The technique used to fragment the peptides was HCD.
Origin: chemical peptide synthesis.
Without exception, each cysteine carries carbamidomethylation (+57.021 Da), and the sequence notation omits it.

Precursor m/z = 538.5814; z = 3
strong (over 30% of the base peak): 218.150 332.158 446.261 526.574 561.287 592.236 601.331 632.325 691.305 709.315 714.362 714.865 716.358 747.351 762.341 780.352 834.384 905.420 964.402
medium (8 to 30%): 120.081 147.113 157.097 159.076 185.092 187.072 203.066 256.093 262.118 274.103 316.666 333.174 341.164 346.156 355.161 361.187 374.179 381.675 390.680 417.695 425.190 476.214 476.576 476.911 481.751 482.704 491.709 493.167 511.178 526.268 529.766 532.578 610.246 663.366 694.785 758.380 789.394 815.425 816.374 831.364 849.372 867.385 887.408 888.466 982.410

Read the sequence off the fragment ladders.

Precursor (3+) at m/z 538.5814: neutral mass 1612.722 Da.

y ions: C-terminus first, starting mass water plus a proton (19.018):
y1 147.113: +128.095 = K
y2 218.150: +71.037 = A
y3 333.174: +115.024 = D
y4 446.261: +113.087 = L/I
y5 561.287: +115.026 = D
y6 632.325: +71.038 = A
y7 747.351: +115.026 = D
y8 834.384: +87.033 = S
y9 905.420: +71.036 = A
Final y -> MH+: 708.31 = a gap, not read here

The b series goes from the N-terminus, and its starting value is a proton (1.007):
b? 511.178: +510.171 = a gap, not read here
b? 610.246: +99.068 = V
b? 709.315: +99.069 = V
b? 780.352: +71.037 = A
b? 867.385: +87.033 = S
b? 982.410: +115.025 = D

These singly charged ions give only part of the sequence: <510.171>VVASDADLDAK. L is written for L/I.

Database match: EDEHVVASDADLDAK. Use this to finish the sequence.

Gap 510.171 -> EDEH (510.171)
The whole peptide comes to 1612.722 Da, against 1612.722 measured.

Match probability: 0.99
What each peak is:
* 147.113 = y1
* 159.076 = AS internal
* 187.072 = DA internal
* 203.066 = SD internal
* 218.150 = y2
* 256.093 = b4++
* 274.103 = ASD internal
* 316.666 = y6++
* 333.174 = y3
* 346.156 = b6-H2O++
* 355.161 = b6++
* 374.179 = y7++
* 381.675 = b7-H2O++
* 390.680 = b7++
* 417.695 = y8++
* 425.190 = b8-H2O++
* 446.261 = y4
* 482.704 = b9-H2O++
* 491.709 = b9++
* 493.167 = b4-H2O
* 511.178 = b4
* 532.578 = parent-H2O+++
* 561.287 = y5
* 592.236 = b5-H2O
* 610.246 = b5
* 632.325 = y6
* 691.305 = b6-H2O
* 709.315 = b6
* 747.351 = y7
* 762.341 = b7-H2O
* 780.352 = b7
* 816.374 = y8-H2O
* 834.384 = y8
* 849.372 = b8-H2O
* 867.385 = b8
* 887.408 = y9-H2O
* 905.420 = y9
* 964.402 = b9-H2O
* 982.410 = b9